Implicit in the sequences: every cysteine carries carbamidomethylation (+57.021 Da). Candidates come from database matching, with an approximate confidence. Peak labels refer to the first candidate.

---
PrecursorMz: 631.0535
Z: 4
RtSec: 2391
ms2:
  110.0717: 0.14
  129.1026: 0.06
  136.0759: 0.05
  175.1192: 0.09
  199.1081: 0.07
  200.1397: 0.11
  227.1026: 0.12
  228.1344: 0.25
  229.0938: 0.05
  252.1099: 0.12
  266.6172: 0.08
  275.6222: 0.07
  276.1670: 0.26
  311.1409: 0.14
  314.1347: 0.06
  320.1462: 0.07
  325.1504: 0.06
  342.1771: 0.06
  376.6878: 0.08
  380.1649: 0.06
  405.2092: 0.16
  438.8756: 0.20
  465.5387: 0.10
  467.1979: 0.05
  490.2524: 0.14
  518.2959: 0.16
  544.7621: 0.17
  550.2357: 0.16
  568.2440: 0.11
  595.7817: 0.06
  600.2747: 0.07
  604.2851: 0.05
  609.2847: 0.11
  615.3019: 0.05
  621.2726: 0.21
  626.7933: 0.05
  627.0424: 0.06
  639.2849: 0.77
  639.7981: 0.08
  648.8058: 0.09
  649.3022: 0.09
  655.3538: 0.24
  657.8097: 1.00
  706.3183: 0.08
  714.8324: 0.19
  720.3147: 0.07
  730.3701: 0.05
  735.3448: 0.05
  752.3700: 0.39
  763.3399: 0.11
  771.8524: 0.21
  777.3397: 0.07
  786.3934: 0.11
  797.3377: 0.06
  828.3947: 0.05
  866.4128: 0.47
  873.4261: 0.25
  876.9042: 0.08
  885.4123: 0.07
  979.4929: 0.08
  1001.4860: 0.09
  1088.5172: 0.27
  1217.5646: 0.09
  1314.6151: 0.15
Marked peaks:
- 110.0717: Imm-H
- 175.1192: y1
- 199.1081: internal PE-CO
- 200.1397: internal IN-CO
- 227.1026: internal PE
- 228.1344: internal IN
- 229.0938: internal NN
- 252.1099: b2
- 275.6222: b5-H2O^2
- 276.1670: y2
- 311.1409: b6-H2O^2
- 314.1347: internal PES
- 320.1462: b6^2
- 342.1771: internal NLN
- 376.6878: b7^2
- 380.1649: b3
- 405.2092: y3
- 438.8756: y11^3
- 467.1979: b4
- 490.2524: b9^2
- 518.2959: y4
- 544.7621: y9^2
- 550.2357: b5-H2O
- 568.2440: b5
- 595.7817: b11-NH3^2
- 600.2747: y10-H2O^2
- 609.2847: y10^2
- 621.2726: b6-H2O
- 626.7933: parent-NH3^4
- 627.0424: parent-NH3^4+i
- 639.2849: b6
- 648.8058: y11-H2O^2
- 649.3022: y11-NH3^2
- 655.3538: y5
- 657.8097: y11^2
- 706.3183: y12-NH3^2
- 714.8324: y12^2
- 735.3448: b7-NH3
- 752.3700: b7
- 763.3399: y13-NH3^2
- 771.8524: y13^2
- 786.3934: y6
- 828.3947: y14^2
- 866.4128: b8
- 873.4261: y7
- 876.9042: y15-NH3^2
- 885.4123: y15^2
- 979.4929: b9
- 1001.4860: y8
- 1088.5172: y9
- 1217.5646: y10
- 1314.6151: y11
Putative peptide: HNQSTAINLNNPESQSMHLETR
Assignment confidence: 0.99
Also possible: nothing close
PTMs: none | Formula: C102H165N35O38S | Calculated mass: 2520.1775 Da | Error: +2.9 ppm | Cleavages seen: 20 of 21 | Order taken from the database: H1-N2

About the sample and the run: Origin (species): Homo sapiens. The fragments were produced by HCD.